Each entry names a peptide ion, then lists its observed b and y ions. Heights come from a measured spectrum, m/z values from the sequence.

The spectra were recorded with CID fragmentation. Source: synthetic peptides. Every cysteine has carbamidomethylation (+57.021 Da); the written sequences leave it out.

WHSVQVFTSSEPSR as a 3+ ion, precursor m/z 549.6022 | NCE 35
-----
(175.119,1.3) (y1),
(180.106,0.5) (y3 2+),
(255.627,0.2) (b4 2+),
(262.151,0.8) (y2),
(288.143,1.2) (y5 2+),
(319.656,1.6) (b5 2+),
(324.146,7.2) (b2),
(331.659,6.1) (y6 2+),
(359.204,64.9) (y3),
(369.190,6.5) (b6 2+),
(382.183,18.8) (y7 2+),
(411.178,1.6) (b3),
(442.724,57.1) (b7 2+),
(455.717,16.7) (y8 2+),
(488.246,30.6) (y4),
(493.248,44.7) (b8 2+),
(505.251,4.9) (y9 2+),
(510.246,2.0) (b4),
(536.764,20.6) (b9 2+),
(575.278,42.1) (y5),
(580.280,11.3) (b10 2+),
(638.305,6.8) (b5),
(644.801,100.0) (b11 2+),
(662.310,39.9) (y6),
(662.331,39.9) (y12 2+),
(693.328,2.2) (b12 2+),
(730.860,1.0) (y13 2+),
(736.844,2.8) (b13 2+),
(737.373,18.1) (b6),
(763.358,36.3) (y7),
(884.441,11.9) (b7),
(910.427,4.4) (y8),
(985.489,4.1) (b8),
(1009.495,0.1) (y9),
(1072.521,0.7) (b9),
(1159.553,0.2) (b10),
(1288.596,0.1) (b11)
-----

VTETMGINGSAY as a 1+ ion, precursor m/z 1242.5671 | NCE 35
-----
(397.172,0.6) (y4),
(431.214,1.0) (b4),
(511.215,8.5) (y5),
(562.254,3.1) (b5),
(619.276,7.8) (b6),
(624.299,13.0) (y6),
(681.320,33.3) (y7),
(732.360,53.4) (b7),
(812.361,27.7) (y8),
(846.403,25.2) (b8),
(903.424,30.0) (b9),
(913.408,43.2) (y9),
(990.456,40.4) (b10),
(1042.451,11.3) (y10),
(1061.493,100.0) (b11),
(1143.499,1.7) (y11)
-----

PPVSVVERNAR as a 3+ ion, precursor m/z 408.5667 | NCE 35
-----
(175.119,0.5) (y1),
(195.113,0.5) (b2),
(246.156,0.1) (y2),
(258.654,2.0) (y4 2+),
(294.181,0.4) (b3),
(323.175,0.2) (y5 2+),
(360.199,0.4) (y3),
(372.709,0.5) (y6 2+),
(381.213,0.2) (b4),
(422.243,0.8) (y7 2+),
(432.751,0.2) (b8 2+),
(465.759,8.0) (y8 2+),
(480.282,0.8) (b5),
(489.772,0.3) (b9 2+),
(515.294,14.0) (y9 2+),
(516.300,2.4) (y4),
(525.291,0.7) (b10 2+),
(563.820,100.0) (y10 2+),
(579.350,0.3) (b6),
(645.343,0.1) (y5),
(708.393,0.3) (b7),
(744.411,0.1) (y6),
(930.512,0.1) (y8),
(1029.580,0.1) (y9),
(1049.574,0.1) (b10)
-----

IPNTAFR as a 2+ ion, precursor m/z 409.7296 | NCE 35
-----
(175.119,1.0) (y1),
(211.144,4.5) (b2),
(304.661,1.0) (y5 2+),
(322.187,1.2) (y2),
(325.187,1.1) (b3),
(353.188,100.0) (y6 2+),
(393.224,3.8) (y3),
(426.235,0.9) (b4),
(494.272,4.4) (y4),
(497.272,0.4) (b5),
(608.315,17.5) (y5),
(644.340,0.5) (b6),
(705.368,16.8) (y6)
-----

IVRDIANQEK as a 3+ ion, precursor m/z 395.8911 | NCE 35
-----
(138.581,0.1) (y2 2+),
(147.113,3.5) (y1),
(185.134,6.5) (b3 2+),
(213.160,3.9) (b2),
(242.648,9.3) (b4 2+),
(259.632,3.9) (y4 2+),
(276.155,4.0) (y2),
(295.151,5.6) (y5 2+),
(299.190,5.9) (b5 2+),
(334.708,8.7) (b6 2+),
(351.693,4.1) (y6 2+),
(369.261,3.5) (b3),
(391.730,0.6) (b7 2+),
(404.214,2.5) (y3),
(409.206,0.5) (y7 2+),
(455.759,5.6) (b8 2+),
(484.288,13.0) (b4),
(487.257,40.1) (y8 2+),
(518.257,28.5) (y4),
(520.280,13.2) (b9 2+),
(536.791,100.0) (y9 2+),
(589.294,13.2) (y5),
(597.372,8.7) (b5),
(668.409,2.9) (b6),
(702.378,1.5) (y6),
(782.452,0.3) (b7),
(817.405,0.2) (y7),
(910.510,0.2) (b8)
-----

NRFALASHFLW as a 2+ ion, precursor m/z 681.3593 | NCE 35
-----
(205.097,23.2) (y1),
(271.151,1.0) (b2),
(318.181,15.1) (y2),
(337.193,2.4) (b6 2+),
(345.174,3.3) (y5 2+),
(418.220,4.5) (b3),
(437.235,2.2) (y7 2+),
(449.238,16.4) (b8 2+),
(465.250,14.8) (y3),
(489.257,3.6) (b4),
(522.772,40.7) (b9 2+),
(546.287,8.6) (y9 2+),
(579.314,100.0) (b10 2+),
(602.309,11.8) (y4),
(602.341,11.8) (b5),
(624.338,14.6) (y10 2+),
(689.341,3.9) (y5),
(760.378,6.6) (y6),
(760.410,6.6) (b7),
(873.462,21.7) (y7),
(897.469,12.3) (b8),
(944.499,3.6) (y8),
(1044.537,16.9) (b9),
(1091.567,0.9) (y9),
(1157.621,51.7) (b10),
(1247.668,0.2) (y10)
-----

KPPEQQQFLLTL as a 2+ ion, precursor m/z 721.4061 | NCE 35
-----
(226.155,1.4) (b2),
(233.150,19.0) (y2),
(323.208,0.1) (b3),
(346.234,8.6) (y3),
(354.687,0.2) (b6 2+),
(418.717,0.1) (b7 2+),
(452.250,4.6) (b4),
(459.318,3.3) (y4),
(492.251,0.8) (b8 2+),
(548.793,6.1) (b9 2+),
(580.309,6.9) (b5),
(605.335,35.7) (b10 2+),
(606.386,3.9) (y5),
(655.859,88.2) (b11 2+),
(708.367,11.9) (b6),
(734.445,1.7) (y6),
(836.426,11.7) (b7),
(862.503,2.9) (y7),
(983.495,24.2) (b8),
(990.562,2.5) (y8),
(1096.579,60.4) (b9),
(1119.604,0.2) (y9),
(1209.663,100.0) (b10),
(1216.657,4.9) (y10),
(1310.710,0.9) (b11),
(1313.710,0.5) (y11)
-----

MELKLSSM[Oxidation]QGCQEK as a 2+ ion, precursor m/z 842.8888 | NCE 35
-----
(261.090,14.9) (b2),
(276.155,4.3) (y2),
(374.174,19.1) (b3),
(404.214,3.3) (y3),
(448.684,2.1) (y7 2+),
(492.200,3.8) (y8 2+),
(502.269,11.1) (b4),
(561.270,3.4) (b10 2+),
(564.245,12.5) (y4),
(592.258,3.6) (y10 2+),
(615.353,48.2) (b5),
(621.266,45.9) (y5),
(641.285,2.0) (b11 2+),
(656.305,18.6) (y11 2+),
(702.385,19.0) (b6),
(705.315,6.0) (b12 2+),
(712.847,78.0) (y12 2+),
(749.325,21.4) (y6),
(777.369,5.1) (y13 2+),
(789.417,41.8) (b7),
(896.360,10.9) (y7),
(936.453,9.9) (b8),
(983.392,46.1) (y8),
(1064.511,4.3) (b9),
(1070.424,100.0) (y9),
(1121.533,3.8) (b10),
(1183.508,49.5) (y10),
(1281.564,9.5) (b11),
(1311.603,3.1) (y11),
(1424.687,8.9) (y12),
(1538.665,4.6) (b13)
-----

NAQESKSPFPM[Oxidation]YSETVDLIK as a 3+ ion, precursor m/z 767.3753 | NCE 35
-----
(260.197,0.5) (y2),
(294.192,0.4) (y5 2+),
(314.146,7.2) (b3),
(373.177,1.9) (b7 2+),
(373.281,1.9) (y3),
(409.237,3.5) (y7 2+),
(443.188,5.8) (b4),
(488.308,2.7) (y4),
(495.238,2.5) (b9 2+),
(530.221,3.7) (b5),
(534.285,1.1) (y9 2+),
(587.376,3.0) (y5),
(617.282,3.8) (b11 2+),
(656.329,100.0) (y11 2+),
(658.315,8.7) (b6),
(688.424,3.9) (y6),
(698.814,2.9) (b12 2+),
(729.863,7.2) (y12 2+),
(742.330,2.7) (b13 2+),
(745.348,9.3) (b7),
(806.851,0.8) (b14 2+),
(817.467,3.5) (y7),
(821.905,7.1) (y14 2+),
(842.400,1.6) (b8),
(857.375,2.8) (b15 2+),
(885.953,14.9) (y15 2+),
(904.499,5.8) (y8),
(906.909,2.5) (b16 2+),
(929.469,44.7) (y16 2+),
(964.423,4.0) (b17 2+),
(989.469,35.5) (b9),
(993.990,54.9) (y17 2+),
(1020.965,3.5) (b18 2+),
(1067.562,4.3) (y9),
(1077.507,5.0) (b19 2+),
(1086.521,0.3) (b10),
(1093.538,2.9) (y19 2+),
(1214.597,1.3) (y10),
(1311.650,5.7) (y11),
(1555.771,0.2) (y13),
(1713.742,0.2) (b15)
-----

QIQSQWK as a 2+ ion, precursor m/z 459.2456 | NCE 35
-----
(147.113,4.8) (y1),
(242.150,9.2) (b2),
(333.192,34.2) (y2),
(338.674,26.5) (y5 2+),
(370.208,2.7) (b3),
(395.216,1.5) (y6 2+),
(457.241,0.1) (b4),
(548.283,100.0) (y4),
(585.299,1.0) (b5),
(676.341,33.0) (y5),
(771.378,2.7) (b6),
(789.425,0.9) (y6)
-----